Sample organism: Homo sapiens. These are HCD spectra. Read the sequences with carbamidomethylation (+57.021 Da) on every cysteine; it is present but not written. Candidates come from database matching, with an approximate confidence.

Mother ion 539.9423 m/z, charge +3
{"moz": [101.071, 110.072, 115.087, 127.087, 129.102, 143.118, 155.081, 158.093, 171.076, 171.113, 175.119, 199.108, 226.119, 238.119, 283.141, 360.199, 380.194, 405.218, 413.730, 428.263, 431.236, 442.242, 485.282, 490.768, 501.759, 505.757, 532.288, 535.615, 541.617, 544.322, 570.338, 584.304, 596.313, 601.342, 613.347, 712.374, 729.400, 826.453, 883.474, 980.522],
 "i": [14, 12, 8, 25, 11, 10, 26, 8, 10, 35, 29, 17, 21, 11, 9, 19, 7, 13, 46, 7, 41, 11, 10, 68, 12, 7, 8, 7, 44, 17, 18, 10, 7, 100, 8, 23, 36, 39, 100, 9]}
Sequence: (ac)-PSGAEGPPGPQGLAGQR
Conf.: near certain, 99%
Not ruled out: none
Modifications: acetylation on the N-terminus
Chemical formula: C68H108N22O24
Monoisotopic mass: 1616.7907 Da
Mass error: +8.9 ppm
Intensity explained: 79%
Source protein: Collagen alpha-1(II) chain (COL2A1, P02458)
Residues: 964-980
Protein's organism: Homo sapiens
Order not fixed by the main ion series: P1-P7, G15-Q16
Ion assignments:
101.071 immonium Q
127.087 internal-GP-CO
143.118 internal-GL-CO
155.081 internal-GP
158.093 y1-NH3
171.113 internal-GL
175.119 y1
199.108 a2
226.119 internal-PQ
283.141 internal-GPQ
360.199 y3
380.194 internal-PGPQ
405.218 y8-NH3(2+)
413.730 y8(2+)
431.236 y4
442.242 y9(2+)
490.768 y10(2+)
544.322 y5
601.342 y6
712.374 y7-NH3
729.400 y7
826.453 y8
883.474 y9
980.522 y10